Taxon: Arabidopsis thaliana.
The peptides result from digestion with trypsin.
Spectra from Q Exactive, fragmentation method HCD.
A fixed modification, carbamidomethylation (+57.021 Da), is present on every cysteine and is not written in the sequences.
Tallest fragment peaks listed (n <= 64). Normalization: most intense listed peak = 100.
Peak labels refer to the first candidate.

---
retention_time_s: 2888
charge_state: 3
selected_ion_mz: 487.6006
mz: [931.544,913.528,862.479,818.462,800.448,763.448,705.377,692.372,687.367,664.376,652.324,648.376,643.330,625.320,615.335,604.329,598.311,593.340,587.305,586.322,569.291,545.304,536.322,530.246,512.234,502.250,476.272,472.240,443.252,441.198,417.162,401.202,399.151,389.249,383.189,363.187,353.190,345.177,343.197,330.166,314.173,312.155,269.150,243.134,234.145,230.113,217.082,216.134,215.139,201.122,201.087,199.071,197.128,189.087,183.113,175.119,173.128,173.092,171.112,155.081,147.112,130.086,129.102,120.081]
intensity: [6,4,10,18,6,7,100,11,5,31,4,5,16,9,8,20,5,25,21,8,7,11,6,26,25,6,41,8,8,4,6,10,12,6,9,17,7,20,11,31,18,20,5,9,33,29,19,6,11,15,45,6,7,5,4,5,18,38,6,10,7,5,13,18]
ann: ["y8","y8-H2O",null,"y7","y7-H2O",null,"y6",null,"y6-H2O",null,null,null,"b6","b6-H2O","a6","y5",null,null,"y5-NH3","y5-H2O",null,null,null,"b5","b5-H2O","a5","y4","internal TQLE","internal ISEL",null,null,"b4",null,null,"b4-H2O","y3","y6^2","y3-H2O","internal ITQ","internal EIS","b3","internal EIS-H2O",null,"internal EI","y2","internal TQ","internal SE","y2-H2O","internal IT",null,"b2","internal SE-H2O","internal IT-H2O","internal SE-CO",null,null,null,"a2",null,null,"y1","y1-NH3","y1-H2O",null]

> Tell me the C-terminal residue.
K = lysine.

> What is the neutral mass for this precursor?
Neutral mass = 3 × (m/z − 1.00728) = 1459.780 Da.

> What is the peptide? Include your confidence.
AEISELITQLESK
Probability: 0.99
Not ruled out: none
Probable second peptide in the scan: TVIDASLVAGFTIR (3+), giving 175.119 -> y1; 201.122 -> b2; 389.249 -> y3; 536.322 -> y4; 593.340 -> y5; 664.376 -> y6; 763.448 -> y7